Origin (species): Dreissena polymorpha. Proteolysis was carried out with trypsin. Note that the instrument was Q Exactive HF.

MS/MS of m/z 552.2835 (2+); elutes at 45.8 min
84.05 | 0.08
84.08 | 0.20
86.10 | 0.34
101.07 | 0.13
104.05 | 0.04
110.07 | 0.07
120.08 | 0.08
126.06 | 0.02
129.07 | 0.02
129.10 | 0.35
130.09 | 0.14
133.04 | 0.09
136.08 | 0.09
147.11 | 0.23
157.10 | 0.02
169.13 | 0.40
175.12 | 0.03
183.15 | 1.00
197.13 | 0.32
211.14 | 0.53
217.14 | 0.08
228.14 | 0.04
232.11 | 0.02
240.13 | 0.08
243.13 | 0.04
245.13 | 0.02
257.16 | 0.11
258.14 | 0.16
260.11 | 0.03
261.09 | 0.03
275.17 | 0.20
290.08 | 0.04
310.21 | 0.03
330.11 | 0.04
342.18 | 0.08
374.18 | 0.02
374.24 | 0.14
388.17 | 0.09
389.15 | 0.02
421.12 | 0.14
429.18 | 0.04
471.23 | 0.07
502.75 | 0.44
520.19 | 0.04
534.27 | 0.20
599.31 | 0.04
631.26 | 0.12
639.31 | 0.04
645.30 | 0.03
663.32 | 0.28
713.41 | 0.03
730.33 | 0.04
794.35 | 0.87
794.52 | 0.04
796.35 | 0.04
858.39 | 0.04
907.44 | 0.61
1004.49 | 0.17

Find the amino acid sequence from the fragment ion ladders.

Precursor m/z 552.2835 at 2+ works out to 1102.552 Da neutral mass.

y series | from C-terminus | start H2O + H+ (19.018):
y1 147.11: +128.09 = K
y2 275.17: +128.06 = Q
y3 374.24: +99.07 = V
y4 534.27: +160.03 = C(+57.02)
y5 663.32: +129.05 = E
y6 794.35: +131.03 = M
y7 907.44: +113.09 = L/I
y8 1004.49: +97.05 = P
What is left from the last y ion to MH+: 99.07 = V

From a start of one proton (1.007), the b ions read from the N-terminal end:
b2 197.13: +196.12 = maybe P + V; order not shown
b3 310.21: +113.08 = L/I
b? 730.33: +420.12 = a gap of unknown composition
Gap between the last b ion and the whole peptide (MH+, less water): 355.22 = a gap of unknown composition

For the matched peptide, VPLMEC[Carbamidomethyl]VQK, the calculated mass is 1102.551 Da. The mass differences alone cannot distinguish L from I.

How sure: 99%
What each peak is: y1 (147.11); y2 (275.17); y3 (374.24); y4 (534.27); y5 (663.32); y6 (794.35); y7 (907.44); y8 (1004.49); y8 2+ (502.75); b2 (197.13); b3 (310.21); b6 (730.33); y1-H2O (129.10); y1-NH3 (130.09); y2-H2O (257.16); y2-NH3 (258.14); y5-H2O (645.30); a2 (169.13); internal-PL-CO (183.15); internal-PL (211.14); internal-LM-CO (217.14); internal-VQ (228.14); internal-C[Carbamidomethyl]V-CO (232.11); internal-LM (245.13); internal-C[Carbamidomethyl]V (260.11); internal-ME (261.09); internal-EC[Carbamidomethyl] (290.08); internal-PLM (342.18); internal-C[Carbamidomethyl]VQ (388.17); internal-MEC[Carbamidomethyl] (421.12); internal-PLME (471.23); internal-MEC[Carbamidomethyl]V (520.19); internal-PLMEC[Carbamidomethyl] (631.26); immonium E-H2O (84.05); immonium K-NH3 (84.08); immonium L/I (86.10); immonium Q (101.07); immonium M (104.05); immonium C(cam) (133.04)